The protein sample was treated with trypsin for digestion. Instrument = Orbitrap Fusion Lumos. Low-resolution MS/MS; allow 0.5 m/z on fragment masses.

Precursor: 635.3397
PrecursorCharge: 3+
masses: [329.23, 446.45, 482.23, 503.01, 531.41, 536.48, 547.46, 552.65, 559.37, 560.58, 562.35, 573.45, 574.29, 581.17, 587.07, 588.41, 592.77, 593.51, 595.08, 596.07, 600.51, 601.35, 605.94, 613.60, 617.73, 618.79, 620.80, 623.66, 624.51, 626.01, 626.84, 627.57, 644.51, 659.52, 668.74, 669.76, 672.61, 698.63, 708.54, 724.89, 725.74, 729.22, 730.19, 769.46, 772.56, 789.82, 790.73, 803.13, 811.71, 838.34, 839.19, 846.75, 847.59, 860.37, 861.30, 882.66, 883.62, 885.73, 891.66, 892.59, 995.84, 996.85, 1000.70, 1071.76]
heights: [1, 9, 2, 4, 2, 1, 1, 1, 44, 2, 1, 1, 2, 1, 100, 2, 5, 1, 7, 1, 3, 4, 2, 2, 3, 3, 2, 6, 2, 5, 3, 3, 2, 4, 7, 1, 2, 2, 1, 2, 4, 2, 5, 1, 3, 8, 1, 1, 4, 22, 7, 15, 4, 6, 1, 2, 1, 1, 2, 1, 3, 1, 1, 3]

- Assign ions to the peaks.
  {"y5": 600.51, "y8^2": 446.45, "y10^2": 559.37, "y11^2": 595.08, "y15^2": 838.34}

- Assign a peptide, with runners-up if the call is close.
  1. AGTPELFAILPGHPDNVR - 0.99

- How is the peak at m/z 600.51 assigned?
  The peak at m/z 600.51 is the ion y5, which here means the last 5 residues (PDNVR), charge 1+.

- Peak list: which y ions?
  y5, y8, y10, y11 and y15.

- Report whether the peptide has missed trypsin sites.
  Missed cleavages: none.

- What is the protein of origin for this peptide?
  Strictosidine synthase conserved region domain-containing protein (SELMODRAFT_156492, D8SLR3), residues 273 to 290; it is shared, with other genes numbering 1.